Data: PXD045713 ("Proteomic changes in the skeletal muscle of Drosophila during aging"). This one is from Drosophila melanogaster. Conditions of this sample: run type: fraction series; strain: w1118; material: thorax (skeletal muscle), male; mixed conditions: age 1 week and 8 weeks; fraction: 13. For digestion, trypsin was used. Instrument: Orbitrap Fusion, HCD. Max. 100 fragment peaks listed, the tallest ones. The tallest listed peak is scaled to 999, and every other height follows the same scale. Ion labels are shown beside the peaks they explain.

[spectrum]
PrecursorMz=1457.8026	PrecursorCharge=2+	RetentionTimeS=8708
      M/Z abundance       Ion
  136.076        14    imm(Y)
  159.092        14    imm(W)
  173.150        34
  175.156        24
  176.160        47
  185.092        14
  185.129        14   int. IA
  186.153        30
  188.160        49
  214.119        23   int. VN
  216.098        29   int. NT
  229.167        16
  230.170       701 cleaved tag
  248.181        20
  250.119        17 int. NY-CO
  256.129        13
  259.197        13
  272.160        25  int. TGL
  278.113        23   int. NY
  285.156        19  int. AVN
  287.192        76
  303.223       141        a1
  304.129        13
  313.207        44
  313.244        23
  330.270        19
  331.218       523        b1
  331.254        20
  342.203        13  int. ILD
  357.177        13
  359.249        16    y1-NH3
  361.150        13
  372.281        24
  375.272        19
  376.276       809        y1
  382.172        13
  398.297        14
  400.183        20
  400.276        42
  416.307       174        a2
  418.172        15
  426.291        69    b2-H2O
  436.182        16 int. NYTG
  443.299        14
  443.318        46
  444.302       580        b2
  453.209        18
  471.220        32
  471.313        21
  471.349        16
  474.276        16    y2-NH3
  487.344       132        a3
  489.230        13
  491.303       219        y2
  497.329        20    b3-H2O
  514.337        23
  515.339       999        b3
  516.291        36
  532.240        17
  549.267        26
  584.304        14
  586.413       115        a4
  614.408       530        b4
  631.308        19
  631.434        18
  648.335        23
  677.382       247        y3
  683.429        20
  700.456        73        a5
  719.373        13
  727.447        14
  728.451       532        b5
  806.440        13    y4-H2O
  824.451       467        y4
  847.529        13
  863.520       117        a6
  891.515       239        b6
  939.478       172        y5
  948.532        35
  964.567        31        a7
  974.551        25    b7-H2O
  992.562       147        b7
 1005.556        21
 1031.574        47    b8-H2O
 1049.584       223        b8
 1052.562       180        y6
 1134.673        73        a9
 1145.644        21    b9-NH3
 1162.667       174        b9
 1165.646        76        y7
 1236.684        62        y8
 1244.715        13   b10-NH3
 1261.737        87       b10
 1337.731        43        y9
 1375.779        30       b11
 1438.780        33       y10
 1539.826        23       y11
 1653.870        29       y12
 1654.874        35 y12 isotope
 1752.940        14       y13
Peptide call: [TMT6plex]-TIAVNYTGLVNTTTAILDFWDK[TMT6plex], probability 0.99
Modified residues: a TMT 6/10/11-plex tag on the N-terminus and a TMT 6/10/11-plex tag on K22; Chemical formula: C129[13C]8H214N28[15N]2O39; Monoisotopic mass: 2913.5894 Da; Precursor mass error: +0.4 ppm; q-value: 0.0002; Precursor neutral mass: 2913.591 Da; Order not shown by the fragments: none